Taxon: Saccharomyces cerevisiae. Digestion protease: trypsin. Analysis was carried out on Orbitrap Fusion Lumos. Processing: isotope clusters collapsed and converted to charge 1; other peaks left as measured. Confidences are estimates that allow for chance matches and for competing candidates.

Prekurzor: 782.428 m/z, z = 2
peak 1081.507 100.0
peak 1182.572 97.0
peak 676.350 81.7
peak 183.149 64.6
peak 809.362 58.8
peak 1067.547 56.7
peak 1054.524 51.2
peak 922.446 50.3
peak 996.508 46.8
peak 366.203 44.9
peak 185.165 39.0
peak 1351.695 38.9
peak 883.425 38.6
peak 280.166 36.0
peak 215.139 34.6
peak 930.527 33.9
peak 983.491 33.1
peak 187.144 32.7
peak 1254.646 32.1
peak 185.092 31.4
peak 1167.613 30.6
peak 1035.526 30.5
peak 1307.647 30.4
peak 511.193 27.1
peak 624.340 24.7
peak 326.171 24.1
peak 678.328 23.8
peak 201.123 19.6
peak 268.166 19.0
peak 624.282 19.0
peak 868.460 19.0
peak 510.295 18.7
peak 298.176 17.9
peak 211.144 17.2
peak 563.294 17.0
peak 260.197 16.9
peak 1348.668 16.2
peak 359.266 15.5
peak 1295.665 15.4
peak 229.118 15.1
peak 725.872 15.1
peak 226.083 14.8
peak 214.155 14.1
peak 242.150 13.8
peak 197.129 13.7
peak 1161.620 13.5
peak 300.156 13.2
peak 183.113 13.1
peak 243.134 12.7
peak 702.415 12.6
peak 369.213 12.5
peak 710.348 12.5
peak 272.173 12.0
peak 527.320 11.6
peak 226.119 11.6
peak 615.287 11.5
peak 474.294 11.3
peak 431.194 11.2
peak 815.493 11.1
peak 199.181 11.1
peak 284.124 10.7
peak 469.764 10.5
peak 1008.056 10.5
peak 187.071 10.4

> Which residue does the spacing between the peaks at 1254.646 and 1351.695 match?
Gap of 97.049 observed, consistent with residue mass 97.053 for proline (P).

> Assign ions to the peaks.
624.340 = y5; 868.460 = y7 +MI; 983.491 = y8 +D; 1054.524 = y9 +A; 1167.613 = y10 +L; 1254.646 = y11 +S; 1351.695 = y12 +P; 676.350 = y12(2+); 185.165 = a2; 280.166 = PSL-H2O internal; 298.176 = PSL internal; 300.156 = LAD internal; 369.213 = PSLA internal; 431.194 = LADM internal; 615.287 = PSLADM internal

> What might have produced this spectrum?
LVPSLADMISYINK
Confidence in the match: 0.98

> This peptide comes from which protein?
Serine/threonine-protein kinase PSK2 (PSK2, Q08217), residues 566 to 579.

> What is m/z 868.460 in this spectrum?
m/z 868.460, ion y7, the last 7 residues (MISYINK), charge 1+.

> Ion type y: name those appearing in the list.
y5, y7, y8, y9, y10, y11 and y12.